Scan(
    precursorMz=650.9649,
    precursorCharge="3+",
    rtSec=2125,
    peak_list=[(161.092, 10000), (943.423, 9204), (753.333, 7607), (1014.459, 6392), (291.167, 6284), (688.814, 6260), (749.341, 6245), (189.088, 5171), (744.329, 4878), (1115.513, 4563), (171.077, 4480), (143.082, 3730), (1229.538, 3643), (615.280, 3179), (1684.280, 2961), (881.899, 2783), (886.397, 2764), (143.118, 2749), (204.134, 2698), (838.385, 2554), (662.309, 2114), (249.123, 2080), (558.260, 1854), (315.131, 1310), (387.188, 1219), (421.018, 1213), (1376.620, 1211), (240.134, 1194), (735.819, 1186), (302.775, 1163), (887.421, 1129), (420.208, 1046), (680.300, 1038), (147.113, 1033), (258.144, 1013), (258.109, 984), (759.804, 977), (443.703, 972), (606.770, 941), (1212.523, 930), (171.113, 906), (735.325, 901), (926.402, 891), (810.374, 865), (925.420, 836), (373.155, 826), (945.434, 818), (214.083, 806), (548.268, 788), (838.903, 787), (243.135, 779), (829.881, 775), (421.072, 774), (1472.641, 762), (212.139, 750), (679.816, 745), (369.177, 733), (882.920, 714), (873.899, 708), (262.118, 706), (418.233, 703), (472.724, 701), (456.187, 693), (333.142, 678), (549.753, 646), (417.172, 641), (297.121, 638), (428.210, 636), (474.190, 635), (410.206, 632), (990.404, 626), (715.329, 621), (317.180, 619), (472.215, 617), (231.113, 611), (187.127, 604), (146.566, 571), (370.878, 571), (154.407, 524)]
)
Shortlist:
  TSSGIEFNTAGHSNQESGK - 0.99
Mods: none; Monoisotopic mass: 1949.8715 Da; Matched intensity: 77%; Backbone bonds with an ion: 18 of 18; Protein match: Voltage-dependent anion-selective channel (porin, Q94920); Taxon: Drosophila melanogaster; Neutral mass: 1949.873 Da
Interpreted peaks:
  161.092 a2
  943.423 y9
  753.333 y14 2+
  1014.459 y10
  291.167 y3
  688.814 y13 2+
  749.341 y7
  189.088 b2
  744.329 y14-H2O 2+
  1115.513 y11
  171.077 b2-H2O
  1229.538 y12
  615.280 y12 2+
  881.899 y17 2+
  886.397 y8
  143.118 internal GI-CO
  204.134 y2
  838.385 y16 2+
  662.309 y6
  558.260 y11 2+
  315.131 b4-H2O
  387.188 internal SGIE
  1376.620 y13
  240.134 internal SGI-H2O
  420.208 y4
  680.300 y13-NH3 2+
  147.113 y1
  258.144 internal SGI
  258.109 b3-H2O
  443.703 y8 2+
  606.770 y12-NH3 2+
  1212.523 y12-NH3
  171.113 internal GI
  926.402 y9-NH3
  925.420 y18 2+
  548.268 y5
  243.135 internal IE
  829.881 y16-NH3 2+
  679.816 y13-H2O 2+
  262.118 internal FN
  333.142 b4
  428.210 b5-H2O
  472.215 y9 2+

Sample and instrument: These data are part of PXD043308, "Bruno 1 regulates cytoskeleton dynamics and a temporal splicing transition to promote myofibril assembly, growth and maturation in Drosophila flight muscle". The sample was prepared from Drosophila melanogaster. The sample: material: flight muscle. Peptides were produced with trypsin as the protease. Spectra from Q Exactive HF, fragmentation method HCD.